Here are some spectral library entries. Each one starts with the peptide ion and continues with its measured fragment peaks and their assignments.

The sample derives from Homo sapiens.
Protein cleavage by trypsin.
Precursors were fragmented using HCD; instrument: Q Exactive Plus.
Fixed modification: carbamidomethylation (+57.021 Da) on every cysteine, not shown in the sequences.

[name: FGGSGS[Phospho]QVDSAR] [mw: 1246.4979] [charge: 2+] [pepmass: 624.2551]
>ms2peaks
1) 120.081: 999 [immonium F]
2) 127.050: 42 [int(GS-H2O)]
3) 129.102: 236
4) 130.086: 76
5) 134.027: 70
6) 136.062: 214
7) 145.060: 125 [int(GS)]
8) 152.056: 178
9) 158.093: 36 [y1-NH3]
10) 173.056: 47
11) 175.119: 270 [y1]
12) 177.102: 145 [a2]
13) 184.071: 40
14) 198.087: 42
15) 205.064: 265
16) 205.096: 390 [b2]
17) 233.058: 49
18) 246.156: 92 [y2]
19) 262.117: 156 [b3]
20) 331.141: 41 [b4-H2O]
21) 333.187: 485 [y3]
22) 364.171: 49
23) 372.684: 100 [y7-H3PO4(2+)]
24) 389.192: 39
25) 392.683: 38
26) 401.195: 273 [y8-H3PO4(2+)]
27) 404.195: 40
28) 427.193: 78
29) 435.705: 110
30) 436.202: 37
31) 444.710: 113 [y9-H3PO4(2+)]
32) 448.214: 566 [y4]
33) 455.705: 38
34) 457.186: 36
35) 464.218: 95
36) 464.711: 74
37) 473.221: 185 [y10-H3PO4(2+)]
38) 492.726: 116
39) 496.274: 94
40) 501.732: 159 [y11-H3PO4(2+)]
41) 541.308: 508
42) 547.283: 441 [y5]
43) 555.262: 88
44) 562.294: 91
45) 566.258: 40
46) 575.770: 43
47) 590.969: 76
48) 591.308: 87
49) 610.333: 167
50) 634.321: 115
51) 639.793: 75
52) 658.314: 102 [y6-NH3]
53) 675.336: 230 [y6]
54) 683.325: 93
55) 683.815: 42
56) 684.347: 87
57) 727.337: 48
58) 744.363: 176 [y7-H3PO4]
59) 784.359: 43
60) 801.383: 470 [y8-H3PO4]
61) 819.396: 84
62) 888.413: 200 [y9-H3PO4]
63) 945.438: 337 [y10-H3PO4]
64) 1002.459: 507 [y11-H3PO4]
//
Confidence in the match: 0.99